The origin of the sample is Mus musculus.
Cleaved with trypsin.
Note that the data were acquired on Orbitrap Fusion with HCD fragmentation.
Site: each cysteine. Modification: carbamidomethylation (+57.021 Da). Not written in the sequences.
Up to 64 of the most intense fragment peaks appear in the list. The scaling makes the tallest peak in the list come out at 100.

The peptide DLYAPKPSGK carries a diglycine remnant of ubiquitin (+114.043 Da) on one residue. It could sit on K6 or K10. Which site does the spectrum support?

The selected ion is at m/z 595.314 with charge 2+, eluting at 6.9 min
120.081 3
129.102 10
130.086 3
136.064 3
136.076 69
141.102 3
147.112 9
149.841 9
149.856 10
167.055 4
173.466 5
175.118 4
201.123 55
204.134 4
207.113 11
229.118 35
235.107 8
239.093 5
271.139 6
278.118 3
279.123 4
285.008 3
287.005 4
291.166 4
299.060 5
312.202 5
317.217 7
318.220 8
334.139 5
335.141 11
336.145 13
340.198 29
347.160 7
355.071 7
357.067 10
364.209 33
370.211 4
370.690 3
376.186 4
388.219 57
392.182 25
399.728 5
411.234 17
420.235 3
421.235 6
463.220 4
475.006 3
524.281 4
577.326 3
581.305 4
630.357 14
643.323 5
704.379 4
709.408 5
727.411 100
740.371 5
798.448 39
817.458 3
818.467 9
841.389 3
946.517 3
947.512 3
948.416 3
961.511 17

The modified site is K6, giving DLYAPK(gg)PSGK. Putting the modification on K6 matches y1 at 147.112, y3 at 291.166 and y4 at 388.219; putting it on K10 does not.

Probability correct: 0.99
Peaks accounted for: y1 = 147.112, y2 = 204.134, y3 = 291.166, y4 = 388.219, y5 = 630.357, y6 = 727.411, y6 2+ = 364.209, y7 = 798.448, y7 2+ = 399.728, y8 = 961.511, b2 = 229.118, b3 = 392.182, b4 = 463.220, y1-H2O = 129.102, y1-NH3 = 130.086, y4-H2O = 370.211, a2 = 201.123, YA-CO internal = 207.113, YA internal = 235.107, PK(gg)-CO internal = 312.202, PK(gg) internal = 340.198, APK(gg) internal = 411.234, PK(gg)PS internal = 524.281, PK(gg)PSG internal = 581.305, Y immonium = 136.076